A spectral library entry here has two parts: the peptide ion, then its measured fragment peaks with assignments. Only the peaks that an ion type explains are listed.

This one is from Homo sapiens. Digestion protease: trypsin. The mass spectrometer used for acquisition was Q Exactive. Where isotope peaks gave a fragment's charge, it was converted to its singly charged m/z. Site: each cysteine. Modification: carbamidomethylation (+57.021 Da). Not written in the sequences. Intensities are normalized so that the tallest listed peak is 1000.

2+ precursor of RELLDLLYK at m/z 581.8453
129.103 [274] y1-18
130.087 [232] y1-17
136.077 [586] immonium Y
147.114 [321] y1
199.182 [124] int(LL-28)
201.125 [56] int(LD-28)
227.177 [40] int(LL)
229.120 [34] int(LD)
292.167 [37] y2-18
310.178 [250] y2
342.204 [25] int(LLD)
495.294 [24] b4-17
512.319 [52] b4
610.325 [119] b5-17
627.351 [1000] b5
712.441 [39] a6
723.412 [45] b6-17
740.436 [607] b6
825.525 [350] a7
853.521 [319] b7
988.592 [160] a8
1016.589 [35] b8
Certainty: 0.99